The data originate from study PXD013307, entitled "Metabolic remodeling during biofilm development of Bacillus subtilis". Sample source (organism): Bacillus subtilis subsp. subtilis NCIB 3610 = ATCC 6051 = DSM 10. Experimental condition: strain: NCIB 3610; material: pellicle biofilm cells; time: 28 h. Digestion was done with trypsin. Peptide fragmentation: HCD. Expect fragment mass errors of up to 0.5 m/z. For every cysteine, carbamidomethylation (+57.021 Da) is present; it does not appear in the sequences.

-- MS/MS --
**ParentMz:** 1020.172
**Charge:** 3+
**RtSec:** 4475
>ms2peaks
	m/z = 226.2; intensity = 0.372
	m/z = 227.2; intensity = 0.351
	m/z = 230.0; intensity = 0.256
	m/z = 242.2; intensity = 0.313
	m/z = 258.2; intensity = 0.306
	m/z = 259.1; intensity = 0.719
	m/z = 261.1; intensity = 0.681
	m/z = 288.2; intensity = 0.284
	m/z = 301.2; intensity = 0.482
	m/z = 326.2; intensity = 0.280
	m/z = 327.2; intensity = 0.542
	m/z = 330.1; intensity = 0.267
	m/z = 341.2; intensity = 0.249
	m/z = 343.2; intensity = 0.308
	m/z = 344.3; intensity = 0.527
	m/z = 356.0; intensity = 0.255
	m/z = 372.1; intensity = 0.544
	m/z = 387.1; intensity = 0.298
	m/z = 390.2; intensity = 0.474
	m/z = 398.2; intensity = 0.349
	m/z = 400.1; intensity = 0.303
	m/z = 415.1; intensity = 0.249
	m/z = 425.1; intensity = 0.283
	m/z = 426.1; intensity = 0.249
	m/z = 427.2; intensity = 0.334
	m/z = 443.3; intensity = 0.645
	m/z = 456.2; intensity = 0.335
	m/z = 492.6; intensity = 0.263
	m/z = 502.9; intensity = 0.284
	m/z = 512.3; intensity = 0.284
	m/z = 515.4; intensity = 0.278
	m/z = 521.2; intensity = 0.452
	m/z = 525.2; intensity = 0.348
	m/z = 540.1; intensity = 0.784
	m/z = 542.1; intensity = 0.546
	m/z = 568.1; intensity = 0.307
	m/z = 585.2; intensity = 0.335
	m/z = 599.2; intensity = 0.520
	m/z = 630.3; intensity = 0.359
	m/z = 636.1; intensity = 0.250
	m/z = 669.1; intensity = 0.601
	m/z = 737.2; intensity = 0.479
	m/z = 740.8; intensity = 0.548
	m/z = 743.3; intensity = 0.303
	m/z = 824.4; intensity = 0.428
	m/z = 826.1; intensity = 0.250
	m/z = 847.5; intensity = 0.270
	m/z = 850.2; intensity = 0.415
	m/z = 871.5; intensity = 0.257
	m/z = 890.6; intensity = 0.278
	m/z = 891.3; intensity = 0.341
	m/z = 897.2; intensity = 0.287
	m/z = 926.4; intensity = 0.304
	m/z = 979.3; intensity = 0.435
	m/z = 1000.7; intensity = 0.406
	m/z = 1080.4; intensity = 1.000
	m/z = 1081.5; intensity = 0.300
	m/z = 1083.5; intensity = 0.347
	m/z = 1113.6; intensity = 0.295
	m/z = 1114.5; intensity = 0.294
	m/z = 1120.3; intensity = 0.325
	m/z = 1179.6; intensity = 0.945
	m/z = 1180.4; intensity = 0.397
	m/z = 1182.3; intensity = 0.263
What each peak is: b3 259.1, y2 261.1, b4 372.1, y3 390.2, a5 415.1, b5-H2O 425.1, b5 443.3, y4 521.2, b6 542.1, y5 636.1, y6 737.2, b14^2 740.8, y7 850.2, b17^2 891.3, y8 979.3, y9 1080.4, y9 13C 1081.5, y10 1179.6, y10 13C 1180.4
Shortlist:
1) SGNIAVDPDKLEQLANDVVTELTDMENK (prob. 0.99)
Modified residues: none | Molecular formula: C128H212N34O50S | Matched intensity: 39% | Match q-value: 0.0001 | Neutral mass: 3057.494 Da